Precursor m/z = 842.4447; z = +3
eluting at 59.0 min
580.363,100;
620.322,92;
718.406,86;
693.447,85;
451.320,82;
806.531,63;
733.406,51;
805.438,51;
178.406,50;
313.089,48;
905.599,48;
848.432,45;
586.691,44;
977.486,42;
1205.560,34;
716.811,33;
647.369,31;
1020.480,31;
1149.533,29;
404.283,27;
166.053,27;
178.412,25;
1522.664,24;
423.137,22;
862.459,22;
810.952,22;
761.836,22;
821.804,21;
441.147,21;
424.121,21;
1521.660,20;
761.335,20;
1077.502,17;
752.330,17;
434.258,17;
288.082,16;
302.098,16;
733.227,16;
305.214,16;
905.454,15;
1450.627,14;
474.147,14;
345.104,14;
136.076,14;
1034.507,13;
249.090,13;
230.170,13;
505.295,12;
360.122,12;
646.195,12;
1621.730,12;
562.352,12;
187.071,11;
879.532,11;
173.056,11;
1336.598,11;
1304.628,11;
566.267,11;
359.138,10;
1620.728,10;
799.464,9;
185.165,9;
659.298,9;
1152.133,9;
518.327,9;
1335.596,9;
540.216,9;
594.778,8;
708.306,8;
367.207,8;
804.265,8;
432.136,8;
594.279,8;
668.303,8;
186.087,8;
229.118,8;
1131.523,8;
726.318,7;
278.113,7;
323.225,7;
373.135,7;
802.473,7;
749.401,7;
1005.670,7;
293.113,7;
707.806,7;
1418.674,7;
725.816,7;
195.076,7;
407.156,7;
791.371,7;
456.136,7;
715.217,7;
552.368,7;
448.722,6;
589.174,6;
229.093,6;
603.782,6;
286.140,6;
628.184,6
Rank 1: (tmtpro)-VNEASGDGDGEDAVVILEK(tmtpro)
Match probability: 99%
Molecular formula: C95[13C]14H179N23[15N]4O40; Calculated mass: 2524.3154 Da; Share of listed intensity explained: 44%; Backbone bonds with an ion: 17 of 18; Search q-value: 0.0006; Source protein: m7GpppX diphosphatase (DCPS, Q96C86); Location: 68-86; Order not fixed by the main ion series: G10-E11
Assignments: 451.320 y1 | 580.363 y2 | 693.447 y3 | 806.531 y4 | 905.599 y5 | 404.283 b1 | 518.327 b2 | 647.369 b3 | 718.406 b4 | 805.438 b5 | 862.459 b6 | 977.486 b7 | 1034.507 b8 | 1149.533 b9 | 1335.596 b11 | 1450.627 b12 | 1521.660 b13 | 1620.728 b14 | 562.352 y2-H2O | 1131.523 b9-H2O | 286.140 internal DAV | 288.082 internal DGD | 302.098 internal DGE | 345.104 internal GDGD | 373.135 internal GEDA | 305.214 cleaved tag | 1336.598 b11 isotope | 1522.664 b13 isotope | 1621.730 b14 isotope

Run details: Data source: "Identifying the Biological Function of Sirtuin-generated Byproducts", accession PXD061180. Sample organism: Homo sapiens. Experimental condition: strain: HCT116; material: cell lysate; extract: soluble fraction after 48-58 °C heat gradient; multiplexed treatments: water control, O-acetyl-ADP-ribose, ADP-ribose, nicotinamide, NAD, AMP (1 mM each). For digestion, trypsin was used. Which instrument and fragmentation? Orbitrap Fusion Lumos and HCD.